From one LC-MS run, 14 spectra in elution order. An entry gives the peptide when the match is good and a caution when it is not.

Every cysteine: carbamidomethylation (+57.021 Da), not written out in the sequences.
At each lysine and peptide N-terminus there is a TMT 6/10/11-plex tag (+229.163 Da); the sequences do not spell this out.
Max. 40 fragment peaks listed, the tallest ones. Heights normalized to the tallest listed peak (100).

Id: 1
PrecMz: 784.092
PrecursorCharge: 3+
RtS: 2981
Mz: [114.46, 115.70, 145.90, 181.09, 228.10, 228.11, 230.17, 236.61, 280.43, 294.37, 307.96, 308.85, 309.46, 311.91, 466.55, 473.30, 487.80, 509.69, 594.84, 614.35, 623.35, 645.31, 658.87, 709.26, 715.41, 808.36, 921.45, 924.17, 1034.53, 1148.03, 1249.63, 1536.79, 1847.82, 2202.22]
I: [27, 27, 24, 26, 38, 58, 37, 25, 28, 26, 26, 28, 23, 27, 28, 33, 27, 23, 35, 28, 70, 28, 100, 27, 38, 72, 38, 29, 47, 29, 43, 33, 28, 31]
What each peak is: intact tag at 230.17; b(7)^2 at 594.84; b(8)-H2O^2 at 614.35; b(8)^2 at 623.35; y(5) at 645.31; b(9)^2 at 658.87; b(10)^2 at 715.41; y(6) at 808.36; y(7) at 921.45; y(8) at 1034.53; y(11) at 1249.63
Proposed peptide: KAVSEQSGAIIYCPVNR, very likely, 90%
Theoretical neutral mass: 2349.2880 Da
Backbone bonds with an ion: 7 of 16
Observed mass: 2349.254 Da
Residues the ladder does not order: K1-Q6, C13-R17

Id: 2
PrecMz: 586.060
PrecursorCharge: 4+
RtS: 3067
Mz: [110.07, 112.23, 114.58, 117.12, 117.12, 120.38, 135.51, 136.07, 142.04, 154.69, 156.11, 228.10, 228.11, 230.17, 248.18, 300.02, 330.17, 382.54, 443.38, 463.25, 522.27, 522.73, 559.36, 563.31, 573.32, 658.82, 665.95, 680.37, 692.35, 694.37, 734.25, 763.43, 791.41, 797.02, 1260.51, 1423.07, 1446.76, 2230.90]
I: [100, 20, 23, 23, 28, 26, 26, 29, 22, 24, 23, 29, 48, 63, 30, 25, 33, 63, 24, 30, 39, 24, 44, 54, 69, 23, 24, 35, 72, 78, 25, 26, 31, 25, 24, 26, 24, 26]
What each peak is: imm. H at 110.07; imm. Y at 136.07; intact tag at 230.17; b(3)^2 at 330.17; b(5)^3 at 382.54; b(7)^3 at 463.25; b(2) at 522.27; y(5) at 563.31; b(5)^2 at 573.32; y(6) at 692.35; b(7)^2 at 694.37; y(7) at 791.41
Proposed peptide: YEHKEIEYVETVTSR, very likely, 90%
Theoretical neutral mass: 2340.2367 Da
Backbone bonds with an ion: 7 of 14
Observed mass: 2340.211 Da
Residues the ladder does not order: Y1-E2, K4-E5, I6-E7, T11-R15

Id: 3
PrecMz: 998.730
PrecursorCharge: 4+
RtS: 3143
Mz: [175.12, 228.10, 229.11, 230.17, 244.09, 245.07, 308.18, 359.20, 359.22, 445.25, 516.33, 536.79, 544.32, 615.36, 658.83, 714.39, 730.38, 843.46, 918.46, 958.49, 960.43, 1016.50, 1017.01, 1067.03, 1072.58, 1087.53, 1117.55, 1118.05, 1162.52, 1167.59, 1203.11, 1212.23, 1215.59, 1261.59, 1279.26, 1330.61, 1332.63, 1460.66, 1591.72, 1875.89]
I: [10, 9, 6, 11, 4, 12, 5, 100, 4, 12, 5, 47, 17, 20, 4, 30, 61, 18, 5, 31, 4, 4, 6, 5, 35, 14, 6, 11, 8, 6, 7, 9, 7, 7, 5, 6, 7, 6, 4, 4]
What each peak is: y(1) at 175.12; int. DL at 229.11; intact tag at 230.17; int. QD at 244.09; int. DE at 245.07; y(3) at 359.20; b(3) at 445.25; a(4) at 516.33; y(8)^2 at 536.79; b(4) at 544.32; b(5) at 615.36; y(10)^2 at 658.83; int. PSKGD at 714.39; b(6) at 730.38; b(7) at 843.46; b(8) at 958.49; y(15)^2 at 1016.50; y(15)^2 M+1 at 1017.01; y(16)^2 at 1067.03; y(8) at 1072.58; b(9) at 1087.53; y(17)^2 at 1117.55; y(17)^2 M+1 at 1118.05; b(10) at 1215.59; b(11) at 1330.61; b(24)^2 at 1460.66
Proposed peptide: GGTVADLDEQDEEAVTTGGKEDEDPSKGDPSR, near certain, 99%
Theoretical neutral mass: 3990.9387 Da
Backbone bonds with an ion: 16 of 31
Observed mass: 3990.891 Da
Residues the ladder does not order: G1-T3, E12-V15, G18-D22, E23-D24, P25-D29, P30-S31

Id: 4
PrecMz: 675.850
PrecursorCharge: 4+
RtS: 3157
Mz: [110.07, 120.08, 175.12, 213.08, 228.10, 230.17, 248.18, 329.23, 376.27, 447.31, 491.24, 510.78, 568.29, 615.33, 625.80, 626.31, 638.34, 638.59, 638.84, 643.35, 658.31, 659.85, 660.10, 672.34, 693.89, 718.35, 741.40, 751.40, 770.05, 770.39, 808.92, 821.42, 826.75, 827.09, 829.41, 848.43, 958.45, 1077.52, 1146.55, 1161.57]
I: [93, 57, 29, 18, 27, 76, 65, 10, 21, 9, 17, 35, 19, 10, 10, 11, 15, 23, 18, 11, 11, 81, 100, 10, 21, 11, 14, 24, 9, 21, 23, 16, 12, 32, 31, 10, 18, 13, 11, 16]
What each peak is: imm. F at 120.08; y(1) at 175.12; intact tag at 230.17; b(1) at 329.23; b(5) at 643.35; parent-CH4SO^4 at 659.85; parent-CH4SO^4 M+1 at 660.10; b(10)^2 at 693.89; b(11)^2 at 751.40; b(12)^2 at 808.92
Proposed peptide: VGGAEGTKLDDDFKEM[Oxidation]ER, very likely, 90%
Theoretical neutral mass: 2699.4045 Da
Backbone bonds with an ion: 6 of 17
Observed mass: 2699.371 Da
Residues the ladder does not order: G2-E5, G6-D10, F13-E17

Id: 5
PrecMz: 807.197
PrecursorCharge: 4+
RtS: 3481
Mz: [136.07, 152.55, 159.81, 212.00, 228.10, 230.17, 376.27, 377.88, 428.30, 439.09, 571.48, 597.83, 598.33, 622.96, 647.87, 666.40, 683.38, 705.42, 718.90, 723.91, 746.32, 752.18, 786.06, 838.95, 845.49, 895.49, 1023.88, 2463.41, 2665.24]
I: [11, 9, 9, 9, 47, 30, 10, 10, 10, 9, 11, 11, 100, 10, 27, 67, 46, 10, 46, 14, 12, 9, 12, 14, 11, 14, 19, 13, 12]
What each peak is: intact tag at 230.17; y(1) at 376.27; b(7)^2 at 598.33; b(8)^2 at 647.87; y(8)^2 at 666.40; b(9)^2 at 683.38; b(10)^2 at 718.90; y(9)^2 at 723.91; y(11)^2 at 838.95; y(6) at 845.49; y(12)^2 at 895.49
Proposed peptide: GKFTTSDVAAIETDKEGVQNAK, very likely, 90%
Theoretical neutral mass: 3224.8064 Da
Backbone bonds with an ion: 9 of 21
Observed mass: 3224.759 Da
Residues the ladder does not order: G1-D7, E12-T13, K15-E16, G17-A21

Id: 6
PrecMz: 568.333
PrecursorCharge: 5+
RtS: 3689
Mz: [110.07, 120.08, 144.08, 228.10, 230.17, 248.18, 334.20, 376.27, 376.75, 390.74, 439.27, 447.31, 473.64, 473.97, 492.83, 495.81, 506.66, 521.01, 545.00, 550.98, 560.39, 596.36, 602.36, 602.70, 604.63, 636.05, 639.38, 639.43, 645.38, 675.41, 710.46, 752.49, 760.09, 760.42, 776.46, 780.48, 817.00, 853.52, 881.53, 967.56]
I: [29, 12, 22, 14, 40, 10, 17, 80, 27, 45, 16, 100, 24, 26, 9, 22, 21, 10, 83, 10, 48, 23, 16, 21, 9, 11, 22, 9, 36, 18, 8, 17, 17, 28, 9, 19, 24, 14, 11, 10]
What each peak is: intact tag at 230.17; b(4)^2 at 334.20; y(1) at 376.27; b(5)^2 at 390.74; b(6)^2 at 439.27; y(2) at 447.31; b(9)^3 at 473.64; b(9)^3 M+1 at 473.97; b(7)^2 at 495.81; b(10)^3 at 506.66; b(11)^3 at 545.00; y(3) at 560.39; b(13)^3 at 602.36; b(13)^3 M+1 at 602.70; int. PLAK at 639.43; b(14)^3 at 645.38; y(4) at 675.41; a(5) at 752.49; b(17)^3 at 760.09; b(17)^3 M+1 at 760.42; y(5) at 776.46; b(5) at 780.48; b(11)^2 at 817.00; int. PLAKVD at 853.52; b(14)^2 at 967.56
Proposed peptide: RSPPIPLAKVDATEQTDLAK, near certain, 99%
Theoretical neutral mass: 2836.6631 Da
Backbone bonds with an ion: 14 of 19
Observed mass: 2836.629 Da
Residues the ladder does not order: R1-P4, A8-K9, A12-T13

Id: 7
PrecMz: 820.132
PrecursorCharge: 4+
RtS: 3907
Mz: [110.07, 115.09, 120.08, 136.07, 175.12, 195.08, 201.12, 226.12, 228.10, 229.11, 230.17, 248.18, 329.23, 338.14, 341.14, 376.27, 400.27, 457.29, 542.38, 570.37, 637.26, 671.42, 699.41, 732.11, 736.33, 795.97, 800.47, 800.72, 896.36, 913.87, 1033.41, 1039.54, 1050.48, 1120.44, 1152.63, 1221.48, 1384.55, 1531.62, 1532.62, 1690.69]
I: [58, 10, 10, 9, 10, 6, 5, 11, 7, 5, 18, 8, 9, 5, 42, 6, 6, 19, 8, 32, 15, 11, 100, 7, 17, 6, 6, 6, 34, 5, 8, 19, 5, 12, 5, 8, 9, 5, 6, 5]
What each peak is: imm. H at 110.07; imm. F at 120.08; imm. Y at 136.07; y(1) at 175.12; int. HG at 195.08; int. DL-CO at 201.12; int. PQ at 226.12; int. DL at 229.11; intact tag at 230.17; b(1) at 329.23; int. EAH at 338.14; int. PQD at 341.14; b(2) at 400.27; b(3) at 457.29; a(4) at 542.38; b(4) at 570.37; y(5) at 637.26; a(5) at 671.42; b(5) at 699.41; y(6) at 736.33; y(7) at 896.36; y(15)^2 at 913.87; y(8) at 1033.41; b(8) at 1039.54; y(9) at 1120.44; b(9) at 1152.63; y(10) at 1221.48; y(11) at 1384.55; y(12) at 1531.62; y(12) M+1 at 1532.62
Proposed peptide: VAGLEPQDLVEAHGTFYTSHCVNTSCR, near certain, 99%
Theoretical neutral mass: 3276.5495 Da
Backbone bonds with an ion: 17 of 26
Observed mass: 3276.499 Da
Residues the ladder does not order: P6-D8, V10-A12, H13-T15, N23-C26

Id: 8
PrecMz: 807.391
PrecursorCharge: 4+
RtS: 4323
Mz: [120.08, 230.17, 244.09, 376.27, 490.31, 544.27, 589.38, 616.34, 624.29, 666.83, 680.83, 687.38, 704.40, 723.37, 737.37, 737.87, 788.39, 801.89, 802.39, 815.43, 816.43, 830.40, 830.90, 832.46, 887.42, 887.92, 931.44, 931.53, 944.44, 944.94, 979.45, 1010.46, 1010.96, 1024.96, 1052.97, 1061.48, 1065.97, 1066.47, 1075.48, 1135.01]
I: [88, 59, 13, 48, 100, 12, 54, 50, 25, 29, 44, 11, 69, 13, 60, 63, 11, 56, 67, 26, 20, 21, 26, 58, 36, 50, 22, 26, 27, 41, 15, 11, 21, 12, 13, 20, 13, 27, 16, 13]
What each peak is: imm. F at 120.08; intact tag at 230.17; int. QD at 244.09; y(1) at 376.27; y(2) at 490.31; b(8)^2 at 544.27; y(3) at 589.38; b(4) at 616.34; b(9)^2 at 624.29; b(10)^2 at 680.83; b(5) at 687.38; y(4) at 704.40; b(11)^2 at 737.37; b(11)^2 M+1 at 737.87; b(12)^2 at 801.89; b(12)^2 M+1 at 802.39; y(5)-NH3 at 815.43; b(13)^2 at 830.40; b(13)^2 M+1 at 830.90; y(5) at 832.46; b(14)^2 at 887.42; b(14)^2 M+1 at 887.92; b(7) at 931.44; y(6) at 931.53; b(15)^2 at 944.44; b(15)^2 M+1 at 944.94; b(17)-H2O^2 at 1065.97; b(17)-NH3^2 at 1066.47
Proposed peptide: SIADAEDRCILEGNNCTFVQDVNK, near certain, 99%
Theoretical neutral mass: 3225.5800 Da
Backbone bonds with an ion: 17 of 23
Observed mass: 3225.535 Da
Residues the ladder does not order: S1-D4, E6-D7, C16-F18

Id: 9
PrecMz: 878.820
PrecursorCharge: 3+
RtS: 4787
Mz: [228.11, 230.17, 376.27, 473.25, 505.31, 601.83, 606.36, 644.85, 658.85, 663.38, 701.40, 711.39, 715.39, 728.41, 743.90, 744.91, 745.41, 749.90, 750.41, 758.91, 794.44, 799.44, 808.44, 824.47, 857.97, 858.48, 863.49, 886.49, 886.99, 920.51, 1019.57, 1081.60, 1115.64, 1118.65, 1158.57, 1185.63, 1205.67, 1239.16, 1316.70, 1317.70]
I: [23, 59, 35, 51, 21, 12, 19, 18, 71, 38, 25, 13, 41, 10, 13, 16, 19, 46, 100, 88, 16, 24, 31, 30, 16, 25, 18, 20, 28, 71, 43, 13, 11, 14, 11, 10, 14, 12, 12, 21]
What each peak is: intact tag at 230.17; y(1) at 376.27; b(2) at 473.25; y(2) at 505.31; b(8)^2 at 601.83; y(3) at 606.36; b(9)^2 at 658.85; y(4) at 663.38; b(4)-NH3 at 711.39; b(10)^2 at 715.39; b(4) at 728.41; b(11)-H2O^2 at 749.90; y(5) at 750.41; b(11)^2 at 758.91; b(12)-H2O^2 at 799.44; b(12)^2 at 808.44; b(5)-NH3 at 824.47; b(13)^2 at 857.97; b(13)^2 M+1 at 858.48; y(6) at 863.49; b(14)^2 at 886.49; b(14)^2 M+1 at 886.99; y(7) at 920.51; y(8) at 1019.57; y(18)^2 at 1081.60; y(9) at 1118.65; b(8)-NH3 at 1185.63; y(10) at 1205.67; b(9) at 1316.70
Proposed peptide: QDVRIPTYNISVVGLSGTEK, near certain, 99%
Theoretical neutral mass: 2633.4794 Da
Backbone bonds with an ion: 14 of 19
Observed mass: 2633.438 Da
Residues the ladder does not order: Q1-D2, V3-R4, I5-Y8

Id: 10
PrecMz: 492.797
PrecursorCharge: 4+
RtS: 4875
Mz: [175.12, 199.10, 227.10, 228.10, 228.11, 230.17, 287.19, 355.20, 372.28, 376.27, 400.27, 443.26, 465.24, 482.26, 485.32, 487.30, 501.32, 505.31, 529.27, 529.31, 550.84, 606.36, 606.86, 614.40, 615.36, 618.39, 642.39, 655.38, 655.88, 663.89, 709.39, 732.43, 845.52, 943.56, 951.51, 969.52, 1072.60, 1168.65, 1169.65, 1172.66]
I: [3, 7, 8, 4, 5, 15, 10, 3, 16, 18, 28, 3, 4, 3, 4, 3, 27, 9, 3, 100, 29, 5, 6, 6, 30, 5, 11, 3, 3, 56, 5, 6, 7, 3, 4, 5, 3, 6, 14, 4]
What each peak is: int. PE-CO at 199.10; int. PE at 227.10; intact tag at 230.17; b(1) at 287.19; a(2) at 372.28; y(1) at 376.27; b(2) at 400.27; int. PEVR at 482.26; y(2)-H2O at 487.30; y(6)^2 at 501.32; y(2) at 505.31; b(3) at 529.31; y(7)^2 at 550.84; y(8)-H2O^2 at 606.36; y(8)-H2O^2 M+1 at 606.86; a(4) at 614.40; y(8)^2 at 615.36; y(3) at 618.39; b(4) at 642.39; y(9)-NH3^2 at 655.38; y(9)-NH3^2 M+1 at 655.88; y(9)^2 at 663.89; int. PEVRLN at 709.39; y(4) at 732.43; y(5) at 845.52
Proposed peptide: GIEIPEVRLNLEK, near certain, 99%
Theoretical neutral mass: 1967.1821 Da
Backbone bonds with an ion: 12 of 12
Observed mass: 1967.159 Da
Residues the ladder does not order: none

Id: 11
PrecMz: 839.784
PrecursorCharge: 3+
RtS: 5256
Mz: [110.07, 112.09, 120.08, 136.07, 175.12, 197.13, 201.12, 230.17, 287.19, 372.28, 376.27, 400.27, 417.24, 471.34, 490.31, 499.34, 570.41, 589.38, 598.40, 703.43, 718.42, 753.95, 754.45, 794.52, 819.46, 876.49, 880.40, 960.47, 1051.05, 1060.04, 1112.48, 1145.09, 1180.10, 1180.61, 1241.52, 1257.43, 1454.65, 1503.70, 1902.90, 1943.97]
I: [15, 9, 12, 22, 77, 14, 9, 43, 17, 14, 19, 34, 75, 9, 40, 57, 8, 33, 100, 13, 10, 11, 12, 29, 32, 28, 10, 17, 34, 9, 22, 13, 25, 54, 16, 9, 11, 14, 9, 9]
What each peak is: imm. R-NH3 at 112.09; imm. Y at 136.07; y(1) at 175.12; int. VP at 197.13; intact tag at 230.17; b(1) at 287.19; a(2) at 372.28; b(2) at 400.27; y(3) at 417.24; a(3) at 471.34; b(3) at 499.34; a(4) at 570.41; b(9)^2 at 589.38; b(4) at 598.40; b(11)^2 at 703.43; b(12)^2 at 753.95; b(12)^2 M+1 at 754.45; b(6) at 794.52; b(13)^2 at 819.46; b(14)^2 at 876.49; y(7) at 880.40; y(16)^2 at 960.47; b(17)^2 at 1051.05; y(9) at 1112.48; y(10) at 1241.52; y(16)-NH3 at 1902.90
Proposed peptide: GLVVPVIRNVETMNYADIER, near certain, 99%
Theoretical neutral mass: 2516.3624 Da
Backbone bonds with an ion: 13 of 19
Observed mass: 2516.330 Da
Residues the ladder does not order: P5-V6, I7-N9, Y15-D17, I18-E19

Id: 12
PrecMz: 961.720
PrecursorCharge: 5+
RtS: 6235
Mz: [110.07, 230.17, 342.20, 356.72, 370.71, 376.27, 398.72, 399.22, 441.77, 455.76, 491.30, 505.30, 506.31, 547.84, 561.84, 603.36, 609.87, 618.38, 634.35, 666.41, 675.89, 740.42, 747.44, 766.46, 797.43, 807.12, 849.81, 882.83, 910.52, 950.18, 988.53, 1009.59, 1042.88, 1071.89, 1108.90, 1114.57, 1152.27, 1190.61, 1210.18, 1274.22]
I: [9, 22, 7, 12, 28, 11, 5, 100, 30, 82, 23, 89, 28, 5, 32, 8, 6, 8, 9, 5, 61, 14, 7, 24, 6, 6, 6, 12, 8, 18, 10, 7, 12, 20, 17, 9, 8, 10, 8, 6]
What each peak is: imm. H at 110.07; intact tag at 230.17; int. LLD at 342.20; b(4)^2 at 370.71; y(1) at 376.27; b(5)^2 at 399.22; b(6)^2 at 455.76; b(7)^2 at 505.30; b(2) at 506.31; b(8)^2 at 561.84; b(3) at 603.36; y(6)^2 at 609.87; b(9)^2 at 618.38; y(3) at 634.35; y(7)^2 at 666.41; b(10)^2 at 675.89; b(4) at 740.42; y(4) at 747.44; y(9)^2 at 766.46; b(5) at 797.43; y(15)^3 at 807.12; y(16)^3 at 849.81; y(17)^3 at 882.83; b(6) at 910.52; y(19)^3 at 950.18; y(20)^3 at 988.53; b(7) at 1009.59; y(21)^3 at 1042.88; y(22)^3 at 1071.89; y(23)^3 at 1114.57; y(24)^3 at 1152.27; y(25)^3 at 1190.61; y(15)^2 at 1210.18; y(16)^2 at 1274.22
Proposed peptide: IYPHGLVLLDLQSYDSDVQGKQETDSLLNKIEEK, near certain, 99%
Theoretical neutral mass: 4803.6358 Da
Backbone bonds with an ion: 23 of 33
Observed mass: 4803.564 Da
Residues the ladder does not order: I1-Y2, S16-D17, G20-D25, S26-L27, N29-K30

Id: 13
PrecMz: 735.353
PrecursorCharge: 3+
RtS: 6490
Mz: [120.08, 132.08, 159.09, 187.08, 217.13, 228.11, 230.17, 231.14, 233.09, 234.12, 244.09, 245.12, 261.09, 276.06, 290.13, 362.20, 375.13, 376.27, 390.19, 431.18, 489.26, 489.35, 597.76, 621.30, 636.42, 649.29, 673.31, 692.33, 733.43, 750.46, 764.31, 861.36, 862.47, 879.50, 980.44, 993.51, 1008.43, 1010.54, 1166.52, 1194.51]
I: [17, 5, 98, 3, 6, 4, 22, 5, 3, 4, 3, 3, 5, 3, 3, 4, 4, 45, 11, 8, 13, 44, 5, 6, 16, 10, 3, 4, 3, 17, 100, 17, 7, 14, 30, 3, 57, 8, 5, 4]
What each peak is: imm. F at 120.08; imm. W at 159.09; int. PF-CO at 217.13; intact tag at 230.17; int. ME-CO at 233.09; int. EN at 244.09; int. PF at 245.12; int. ME at 261.09; int. CD at 276.06; a(1) at 362.20; int. VCD at 375.13; y(1) at 376.27; b(1) at 390.19; b(2) at 489.26; y(2) at 489.35; a(3) at 621.30; y(3) at 636.42; b(3) at 649.29; y(4)-NH3 at 733.43; y(4) at 750.46; b(4) at 764.31; b(5) at 861.36; y(5)-NH3 at 862.47; y(5) at 879.50; a(6) at 980.44; y(6)-NH3 at 993.51; b(6) at 1008.43; y(6) at 1010.54; a(7) at 1166.52; b(7) at 1194.51
Proposed peptide: CVCDPFWMENFIK, near certain, 99%
Theoretical neutral mass: 2203.0670 Da
Backbone bonds with an ion: 12 of 12
Observed mass: 2203.037 Da
Residues the ladder does not order: none

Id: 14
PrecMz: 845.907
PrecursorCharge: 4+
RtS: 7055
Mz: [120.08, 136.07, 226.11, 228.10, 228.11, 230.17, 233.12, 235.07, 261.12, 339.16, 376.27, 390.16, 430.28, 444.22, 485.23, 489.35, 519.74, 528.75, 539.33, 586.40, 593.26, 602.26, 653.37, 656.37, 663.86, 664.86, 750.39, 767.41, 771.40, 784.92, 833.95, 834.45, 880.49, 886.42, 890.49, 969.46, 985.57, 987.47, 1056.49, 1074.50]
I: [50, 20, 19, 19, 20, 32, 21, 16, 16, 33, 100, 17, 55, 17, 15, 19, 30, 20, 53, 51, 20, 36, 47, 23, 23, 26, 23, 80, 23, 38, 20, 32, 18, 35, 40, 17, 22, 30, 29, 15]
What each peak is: imm. F at 120.08; imm. Y at 136.07; intact tag at 230.17; int. SM[Oxidation] at 235.07; y(1) at 376.27; b(2) at 430.28; y(2) at 539.33; y(3) at 653.37; b(4) at 656.37; y(4)-NH3 at 750.39; y(4) at 767.41; b(5) at 771.40; y(5) at 880.49; b(6) at 886.42; b(7)-H2O at 969.46; b(7) at 987.47; b(8)-H2O at 1056.49; b(8) at 1074.50
Proposed peptide: SLPEDDTSM[Oxidation]AILSMLQDM[Oxidation]NFINNYK, long shot, 35% / SLPEDDTSM[Oxidation]AILSM[Oxidation]LQDMNFINNYK, long shot, 30% / SLPEDDTSMAILSM[Oxidation]LQDM[Oxidation]NFINNYK, long shot, 25%
Observed mass: 3379.599 Da

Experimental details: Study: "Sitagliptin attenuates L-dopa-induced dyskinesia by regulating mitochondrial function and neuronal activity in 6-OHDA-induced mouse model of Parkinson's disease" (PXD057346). Derived from Mus musculus. Experimental condition: run type: fraction series; material: striatum; mixed conditions: vehicle + L-dopa and sitagliptin + L-dopa; fraction: fraction 11. Proteolytic enzyme: trypsin. The fragmentation method was HCD, and the measurements were made on Orbitrap Exploris 240.